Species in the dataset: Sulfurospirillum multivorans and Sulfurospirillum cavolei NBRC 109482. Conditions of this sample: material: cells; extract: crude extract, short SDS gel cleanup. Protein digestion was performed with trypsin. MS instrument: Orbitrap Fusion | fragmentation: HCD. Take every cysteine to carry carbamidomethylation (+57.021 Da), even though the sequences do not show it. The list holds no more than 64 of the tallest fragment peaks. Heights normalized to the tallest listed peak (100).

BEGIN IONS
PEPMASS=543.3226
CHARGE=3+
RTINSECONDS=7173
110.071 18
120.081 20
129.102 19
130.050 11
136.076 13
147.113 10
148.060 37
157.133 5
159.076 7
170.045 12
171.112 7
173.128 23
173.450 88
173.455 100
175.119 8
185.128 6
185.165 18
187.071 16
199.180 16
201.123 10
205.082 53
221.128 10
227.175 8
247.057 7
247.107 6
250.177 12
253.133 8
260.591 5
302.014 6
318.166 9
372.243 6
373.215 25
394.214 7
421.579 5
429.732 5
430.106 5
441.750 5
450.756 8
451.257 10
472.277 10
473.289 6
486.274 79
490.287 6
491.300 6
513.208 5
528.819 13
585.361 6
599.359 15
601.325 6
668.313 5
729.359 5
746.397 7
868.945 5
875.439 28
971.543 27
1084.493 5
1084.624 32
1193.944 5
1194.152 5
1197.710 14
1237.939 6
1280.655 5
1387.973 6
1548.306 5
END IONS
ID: LGHGIHATLALIILGE
Probability correct: 0.99
Mods: none
Molecular formula: C75H126N20O20
Mass error: +0.1 ppm
Cleavages seen: 9 of 15
Species: Sulfurospirillum multivorans
Neutral mass: 1626.946 Da
Peak assignments: [(110.071, "immonium H"), (130.050, "y1-H2O"), (148.060, "y1"), (171.112, "b2"), (187.071, "y2-H2O"), (205.082, "y2"), (318.166, "y3"), (394.214, "b8^2"), (441.750, "b9-H2O^2"), (450.756, "b9^2"), (486.274, "b10^2"), (599.359, "b12^2"), (971.543, "b10"), (1084.624, "b11"), (1197.710, "b12")]